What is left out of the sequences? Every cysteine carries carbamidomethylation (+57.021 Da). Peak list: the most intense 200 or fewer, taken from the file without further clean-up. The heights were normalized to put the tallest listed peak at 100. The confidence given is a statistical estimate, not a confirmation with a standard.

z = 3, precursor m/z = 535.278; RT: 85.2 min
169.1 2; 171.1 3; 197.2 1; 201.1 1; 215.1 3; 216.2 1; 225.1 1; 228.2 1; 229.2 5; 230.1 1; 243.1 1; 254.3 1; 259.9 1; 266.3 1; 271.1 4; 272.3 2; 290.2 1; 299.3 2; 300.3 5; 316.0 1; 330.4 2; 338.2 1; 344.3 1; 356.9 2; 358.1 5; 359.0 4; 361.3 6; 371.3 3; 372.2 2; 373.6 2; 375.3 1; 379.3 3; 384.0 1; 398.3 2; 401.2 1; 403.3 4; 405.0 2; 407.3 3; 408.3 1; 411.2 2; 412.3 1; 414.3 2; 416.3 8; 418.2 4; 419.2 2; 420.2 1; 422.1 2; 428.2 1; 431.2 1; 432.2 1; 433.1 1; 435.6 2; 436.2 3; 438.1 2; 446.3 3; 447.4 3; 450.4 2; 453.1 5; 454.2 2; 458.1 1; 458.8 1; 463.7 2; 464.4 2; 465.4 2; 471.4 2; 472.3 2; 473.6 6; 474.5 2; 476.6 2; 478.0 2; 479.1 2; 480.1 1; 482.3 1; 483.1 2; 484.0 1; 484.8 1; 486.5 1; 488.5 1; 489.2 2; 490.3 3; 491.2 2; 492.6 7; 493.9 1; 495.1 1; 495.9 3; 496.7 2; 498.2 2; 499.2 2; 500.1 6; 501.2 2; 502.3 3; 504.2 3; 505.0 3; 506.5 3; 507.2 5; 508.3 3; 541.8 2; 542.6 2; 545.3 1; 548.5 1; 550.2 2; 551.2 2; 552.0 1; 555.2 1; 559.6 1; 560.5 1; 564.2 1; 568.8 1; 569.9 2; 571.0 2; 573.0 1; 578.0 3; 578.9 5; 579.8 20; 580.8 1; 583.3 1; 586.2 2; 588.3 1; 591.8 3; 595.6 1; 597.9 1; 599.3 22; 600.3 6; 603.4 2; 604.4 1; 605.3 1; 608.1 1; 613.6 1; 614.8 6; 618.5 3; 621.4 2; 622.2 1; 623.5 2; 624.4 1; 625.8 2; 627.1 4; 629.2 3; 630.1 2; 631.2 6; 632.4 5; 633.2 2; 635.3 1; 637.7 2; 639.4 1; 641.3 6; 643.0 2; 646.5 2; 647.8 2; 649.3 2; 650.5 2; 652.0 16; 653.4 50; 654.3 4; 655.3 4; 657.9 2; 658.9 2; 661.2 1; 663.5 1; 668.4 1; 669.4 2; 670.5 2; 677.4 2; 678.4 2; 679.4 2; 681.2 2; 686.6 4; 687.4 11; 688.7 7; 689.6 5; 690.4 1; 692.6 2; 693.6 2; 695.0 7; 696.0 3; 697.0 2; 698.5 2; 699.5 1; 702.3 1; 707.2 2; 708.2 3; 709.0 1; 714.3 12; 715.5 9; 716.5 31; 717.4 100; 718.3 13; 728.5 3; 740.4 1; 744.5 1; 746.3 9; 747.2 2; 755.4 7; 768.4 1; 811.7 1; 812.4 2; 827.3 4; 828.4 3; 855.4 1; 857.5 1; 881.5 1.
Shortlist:
1) GLGAFVIDSDHLGHR[Label:13C(6)15N(4)] (confidence 99%)
Calculated monoisotopic mass: 1602.8142 Da; Explained intensity: 24%; Cleavages seen: 4 of 14; From protein: Bifunctional coenzyme A synthase (COASY, Q13057); Residues: 380-394; Species: Homo sapiens; Residues whose order the peaks leave open: G1-L2, G3-A4, V6-L12, G13-R15
Ions assigned:
- y3, 379.3
- y10^2, 579.8
- y11^2, 653.4
- y13^2, 717.4
- b2, 171.1
- b5, 446.3

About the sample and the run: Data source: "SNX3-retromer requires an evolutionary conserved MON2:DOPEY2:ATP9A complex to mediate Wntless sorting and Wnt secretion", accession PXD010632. In terms of species, the sample is from Homo sapiens. The sample: strain: RPE-1; material: cell lysate; extract: GFP nanotrap immunoprecipitation; silac channels: GFP (light), GFP-SNX3 (medium), GFP-SNX12 (heavy). Proteolysis: trypsin. Instrument = LTQ Orbitrap Velos; fragmentation = CID. Fragment m/z values are accurate only to about 0.5.